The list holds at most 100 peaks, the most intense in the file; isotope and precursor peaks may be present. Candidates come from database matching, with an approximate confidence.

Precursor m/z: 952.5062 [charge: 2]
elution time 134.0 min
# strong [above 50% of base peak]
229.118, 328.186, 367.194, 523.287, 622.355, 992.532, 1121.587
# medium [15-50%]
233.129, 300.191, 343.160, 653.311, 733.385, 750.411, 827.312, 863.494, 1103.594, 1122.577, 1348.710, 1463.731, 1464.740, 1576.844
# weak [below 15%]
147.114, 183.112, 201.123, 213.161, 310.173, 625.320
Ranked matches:
1) LDVLDNLEEIQVGVGYK - 0.99
Formula: C85H138N20O29 | Mass error: +2.1 ppm | Share of listed intensity explained: 89% | Bond coverage: 13 of 16 | Organism: Chlamydomonas reinhardtii | Precursor neutral mass: 1902.998 Da | Stretches of unproven order: L1-D2, N6-L7, G13-V14
Fragment assignments: 147.11 (y1+); 201.12 (a2+); 213.16 (VL internal); 229.12 (b2+); 300.19 (a3+); 310.17 (y2+); 328.19 (b3+); 343.16 (LDN internal); 367.19 (y3+); 523.29 (y5+); 622.36 (y6+); 653.31 (b6-NH3+); 733.39 (y7-NH3+); 750.41 (y7+); 863.49 (y8+); 992.53 (y9+); 1121.59 (y10+); 1348.71 (y12+); 1463.73 (y13+); 1464.74 (y13+ 13C); 1576.84 (y14+)

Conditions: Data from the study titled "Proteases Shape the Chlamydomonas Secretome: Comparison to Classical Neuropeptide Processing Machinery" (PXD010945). The origin of the sample is Chlamydomonas reinhardtii. Conditions of this sample: material: soluble secretome of mating gametes; extract: SDS-PAGE gel slice, tryptic digest. Digestion protease: trypsin. The instrument was Orbitrap Fusion.